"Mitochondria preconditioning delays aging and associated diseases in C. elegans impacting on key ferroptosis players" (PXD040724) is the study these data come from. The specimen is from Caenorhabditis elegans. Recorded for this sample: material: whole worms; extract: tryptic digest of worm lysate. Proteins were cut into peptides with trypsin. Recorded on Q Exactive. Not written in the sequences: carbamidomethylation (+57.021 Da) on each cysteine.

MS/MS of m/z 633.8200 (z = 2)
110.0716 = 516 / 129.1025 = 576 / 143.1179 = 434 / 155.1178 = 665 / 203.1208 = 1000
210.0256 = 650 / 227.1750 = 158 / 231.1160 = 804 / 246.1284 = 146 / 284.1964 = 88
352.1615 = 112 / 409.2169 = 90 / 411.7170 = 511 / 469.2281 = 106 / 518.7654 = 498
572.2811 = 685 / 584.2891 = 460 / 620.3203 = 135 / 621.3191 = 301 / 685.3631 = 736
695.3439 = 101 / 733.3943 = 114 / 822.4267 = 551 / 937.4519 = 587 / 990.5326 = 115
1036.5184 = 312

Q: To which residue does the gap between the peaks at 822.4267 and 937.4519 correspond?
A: That is a gap of 115.0252, so it matches aspartate (D) (residue mass 115.0269).

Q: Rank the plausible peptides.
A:
1. VMVDHLYSFR | 0.99

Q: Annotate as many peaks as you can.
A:
* 110.0716 = H immonium
* 203.1208 = a2
* 231.1160 = b2
* 352.1615 = int(VDH)
* 409.2169 = y3
* 411.7170 = y6^2
* 469.2281 = y7^2
* 518.7654 = y8^2
* 572.2811 = y4
* 584.2891 = y9^2
* 685.3631 = y5
* 695.3439 = b6
* 822.4267 = y6
* 937.4519 = y7
* 1036.5184 = y8

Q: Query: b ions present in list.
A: b2 and b6.

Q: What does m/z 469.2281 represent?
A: m/z 469.2281 is identified as y7^2, representing the last 7 residues (DHLYSFR), charge 2+.